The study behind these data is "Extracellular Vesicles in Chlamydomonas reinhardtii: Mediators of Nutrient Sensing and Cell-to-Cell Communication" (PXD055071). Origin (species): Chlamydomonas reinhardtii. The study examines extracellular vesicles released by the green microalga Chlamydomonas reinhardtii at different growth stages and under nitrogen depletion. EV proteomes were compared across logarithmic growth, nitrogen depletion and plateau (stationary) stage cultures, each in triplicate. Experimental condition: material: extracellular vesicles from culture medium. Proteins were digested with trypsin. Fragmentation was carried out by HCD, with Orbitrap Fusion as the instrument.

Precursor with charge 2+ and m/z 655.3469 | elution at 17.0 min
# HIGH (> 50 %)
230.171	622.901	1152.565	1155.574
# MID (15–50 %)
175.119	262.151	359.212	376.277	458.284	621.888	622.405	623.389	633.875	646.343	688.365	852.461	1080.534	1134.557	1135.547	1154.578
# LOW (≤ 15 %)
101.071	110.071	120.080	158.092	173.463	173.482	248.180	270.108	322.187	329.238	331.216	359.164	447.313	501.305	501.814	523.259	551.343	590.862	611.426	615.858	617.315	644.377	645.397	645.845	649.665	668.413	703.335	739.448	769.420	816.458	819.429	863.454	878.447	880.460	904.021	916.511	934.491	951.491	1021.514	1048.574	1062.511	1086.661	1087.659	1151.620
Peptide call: [+229.1629]-W[+15.9949]GQAVFSGGR
Estimated confidence: favoured
Observed mass: 1308.679 Da
Fragment ions: 175.119 [y1], 523.259 [y5], 878.447 [y9], 617.315 [b3], 688.365 [b4], 934.491 [b6], 1021.514 [b7], 1135.547 [b9], 158.092 [y1-NH3], 359.164 [y4-NH3], 769.420 [b5-H2O], 646.343 [precursor-H2O++], 101.071 [Q immonium], 120.080 [F immonium], 230.171 [tag ion]